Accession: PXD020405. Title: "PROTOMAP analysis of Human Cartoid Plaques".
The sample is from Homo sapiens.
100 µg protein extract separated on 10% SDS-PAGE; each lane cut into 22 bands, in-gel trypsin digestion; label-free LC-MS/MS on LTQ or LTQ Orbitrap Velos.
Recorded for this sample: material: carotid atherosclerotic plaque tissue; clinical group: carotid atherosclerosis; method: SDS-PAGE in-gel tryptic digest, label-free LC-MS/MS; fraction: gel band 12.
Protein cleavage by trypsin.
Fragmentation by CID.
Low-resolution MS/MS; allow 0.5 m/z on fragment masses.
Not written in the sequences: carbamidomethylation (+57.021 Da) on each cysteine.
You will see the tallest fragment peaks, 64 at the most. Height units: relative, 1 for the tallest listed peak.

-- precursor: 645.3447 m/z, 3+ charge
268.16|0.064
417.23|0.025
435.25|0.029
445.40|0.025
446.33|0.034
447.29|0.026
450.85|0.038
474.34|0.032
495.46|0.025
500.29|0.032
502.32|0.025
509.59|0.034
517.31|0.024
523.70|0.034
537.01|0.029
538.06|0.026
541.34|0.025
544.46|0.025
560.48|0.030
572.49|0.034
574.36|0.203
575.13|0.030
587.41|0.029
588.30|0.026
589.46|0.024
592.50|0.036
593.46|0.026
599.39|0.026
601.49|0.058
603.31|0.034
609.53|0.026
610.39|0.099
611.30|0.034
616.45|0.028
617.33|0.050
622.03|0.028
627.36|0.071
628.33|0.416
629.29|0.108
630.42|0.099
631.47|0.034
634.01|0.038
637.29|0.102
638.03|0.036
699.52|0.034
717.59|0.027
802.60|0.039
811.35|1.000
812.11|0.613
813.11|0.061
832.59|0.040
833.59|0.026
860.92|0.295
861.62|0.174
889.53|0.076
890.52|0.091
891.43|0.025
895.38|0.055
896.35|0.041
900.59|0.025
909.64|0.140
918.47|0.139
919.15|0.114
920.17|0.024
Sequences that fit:
1. VS(fo)VPTHPEAVGDASLTVVK | 0.20
2. (fo)-VSVPTHPEAVGDASLTVVK | 0.20
Localization is not certain.
Assigned peaks, taking the likeliest candidate:
y(16)++: 811.35
y(6)-H2O: 628.33
y(17)++: 860.92
y(17)+++: 574.36
y(18)++ or a(9): 918.47
y(6)-H2O isotope: 629.29
y(9): 889.53
y(8): 832.59
y(4): 446.33
y(7): 717.59
y(8) isotope: 833.59